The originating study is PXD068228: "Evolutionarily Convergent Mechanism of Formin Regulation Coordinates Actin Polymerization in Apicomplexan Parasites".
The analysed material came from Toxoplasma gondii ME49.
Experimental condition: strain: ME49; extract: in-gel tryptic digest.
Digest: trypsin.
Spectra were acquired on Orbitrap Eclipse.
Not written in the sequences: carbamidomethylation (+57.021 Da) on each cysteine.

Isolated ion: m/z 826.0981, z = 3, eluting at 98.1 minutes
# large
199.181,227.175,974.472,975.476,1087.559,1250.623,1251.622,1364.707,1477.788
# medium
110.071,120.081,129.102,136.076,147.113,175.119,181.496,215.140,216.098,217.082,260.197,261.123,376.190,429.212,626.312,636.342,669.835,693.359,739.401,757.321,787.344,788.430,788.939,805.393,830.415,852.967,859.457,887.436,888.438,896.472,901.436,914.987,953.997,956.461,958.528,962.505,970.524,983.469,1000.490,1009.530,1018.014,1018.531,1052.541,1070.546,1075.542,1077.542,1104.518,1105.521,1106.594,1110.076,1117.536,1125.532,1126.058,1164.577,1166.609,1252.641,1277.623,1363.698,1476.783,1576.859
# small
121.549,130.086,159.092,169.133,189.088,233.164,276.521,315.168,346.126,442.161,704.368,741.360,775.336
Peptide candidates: {"LLTDENSQVLLYLSGHGGDGFLK": "99%"}
Modifications: none
Molecular formula: C111H174N28O36
Monoisotopic mass: 2475.2646 Da
Mass error: +3.2 ppm
Backbone bonds with an ion: 13 of 22
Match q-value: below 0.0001
Protein: Peptidase c13 family protein (TGME49_252440, A0A125YT52)
Location: 212-234
Species: Toxoplasma gondii
Precursor neutral mass: 2475.272 Da
Identified fragments:
| m/z | ion |
|---|---|
| 110.071 | Imm-H |
| 120.081 | Imm-F |
| 129.102 | y1-H2O |
| 130.086 | y1-NH3 |
| 136.076 | Imm-Y |
| 147.113 | y1 |
| 189.088 | TD-CO internal |
| 199.181 | a2 |
| 215.140 | LT internal |
| 216.098 | SQ internal |
| 217.082 | TD internal |
| 227.175 | b2 |
| 260.197 | y2 |
| 315.168 | SQV internal |
| 346.126 | TDE internal |
| 429.212 | NSQV internal |
| 636.342 | y6 |
| 693.359 | y7 |
| 788.430 | y15²⁺ |
| 788.939 | y15²⁺ isotope |
| 830.415 | y8 |
| 887.436 | y9 |
| 888.438 | y9 isotope |
| 901.436 | b8 |
| 956.461 | y10-H2O |
| 974.472 | y10 |
| 975.476 | y10 isotope |
| 983.469 | b9-NH3 |
| 1000.490 | b9 |
| 1087.559 | y11 |
| 1250.623 | y12 |
| 1251.622 | y12 isotope |
| 1363.698 | y13 |
| 1364.707 | y13 isotope |
| 1476.783 | y14 |